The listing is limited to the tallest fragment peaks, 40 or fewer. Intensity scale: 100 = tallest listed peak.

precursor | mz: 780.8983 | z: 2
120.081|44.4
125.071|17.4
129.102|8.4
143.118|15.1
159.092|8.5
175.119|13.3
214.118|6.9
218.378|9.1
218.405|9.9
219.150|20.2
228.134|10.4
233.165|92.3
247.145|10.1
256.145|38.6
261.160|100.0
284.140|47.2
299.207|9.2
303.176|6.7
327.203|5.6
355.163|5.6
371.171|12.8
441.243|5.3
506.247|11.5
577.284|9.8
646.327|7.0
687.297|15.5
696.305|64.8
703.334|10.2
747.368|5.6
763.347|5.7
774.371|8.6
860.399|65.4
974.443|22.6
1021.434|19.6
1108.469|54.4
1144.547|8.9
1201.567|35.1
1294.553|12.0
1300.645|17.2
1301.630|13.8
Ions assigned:
m/z 506.25: y4
m/z 577.28: y5
m/z 763.35: y6
m/z 860.40: y7
m/z 974.44: y8
m/z 1144.55: y10
m/z 1201.57: y11
m/z 1300.65: y12
m/z 261.16: b2
m/z 129.10: y1-H2O
m/z 233.17: a2
m/z 214.12: internal VGG
m/z 219.15: internal FV-CO
m/z 228.13: internal LN
m/z 247.15: internal FV
m/z 327.20: internal VGGL
m/z 355.16: internal PE[Carbamidomethyl]A
m/z 120.08: imm. F
Putative IDs:
  IFVGGLNPE[Carbamidomethyl]ATEEK | 90%
Modifications: carbamidomethylation on E9
Molecular formula: C69H109N17O24
Calculated monoisotopic mass: 1559.7831 Da
Bond coverage: 8 of 13
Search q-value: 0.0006
Observed mass: 1559.782 Da

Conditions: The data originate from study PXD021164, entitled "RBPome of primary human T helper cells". The specimen is from Homo sapiens. The sample: material: CD4+ T helper cells (TH0 culture); treatment: UV crosslinking; extract: oligo-dT RNA interactome capture eluate, RNase treated. For digestion, trypsin was used. Data were collected with HCD fragmentation on Q Exactive HF.